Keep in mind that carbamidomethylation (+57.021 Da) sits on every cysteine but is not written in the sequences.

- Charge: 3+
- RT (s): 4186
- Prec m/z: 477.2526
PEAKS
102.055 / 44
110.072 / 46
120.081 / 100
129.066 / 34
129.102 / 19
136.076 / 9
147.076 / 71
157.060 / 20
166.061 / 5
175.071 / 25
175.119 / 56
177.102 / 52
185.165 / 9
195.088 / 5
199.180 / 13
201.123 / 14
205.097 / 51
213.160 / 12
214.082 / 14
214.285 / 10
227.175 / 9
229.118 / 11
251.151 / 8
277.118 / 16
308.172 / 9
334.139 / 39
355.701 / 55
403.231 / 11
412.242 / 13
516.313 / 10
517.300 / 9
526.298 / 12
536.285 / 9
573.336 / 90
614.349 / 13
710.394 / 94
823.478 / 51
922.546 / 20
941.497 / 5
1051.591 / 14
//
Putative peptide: SSGFEVIHGLLDR
Certainty: 0.99
Modified residues: none
Elemental formula: C63H100N18O20
Calculated mass: 1428.7361 Da
Mass error: -0.1 ppm
Explained intensity: 90%
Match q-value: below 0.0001
Organism: Dreissena polymorpha
Order not shown by the fragments: G3-F4, L11-D12
Matched peaks: 120.08 imm. F; 710.39 y6; 573.34 y5; 147.08 a2; 175.12 y1; 355.70 y6²⁺; 177.10 GF-CO internal; 823.48 y7; 205.10 GF internal; 110.07 imm. H; 102.06 imm. E; 334.14 GFE internal; 175.07 b2; 157.06 b2-H2O; 922.55 y8; 277.12 FE internal; 1051.59 y9; 201.12 EV-CO internal; 214.08 b3-H2O; 199.18 LL-CO internal; 412.24 y7²⁺; 213.16 VI internal; 526.30 y9²⁺; 403.23 y3; 229.12 EV internal; 516.31 y4; 308.17 IHG internal; 185.17 VI-CO internal; 227.18 LL internal; 251.15 IH internal; 195.09 HG internal

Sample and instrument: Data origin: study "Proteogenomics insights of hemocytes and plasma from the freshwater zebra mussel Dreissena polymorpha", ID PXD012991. Organism: Dreissena polymorpha. Peptides were produced with trypsin as the protease. MS used: Q Exactive.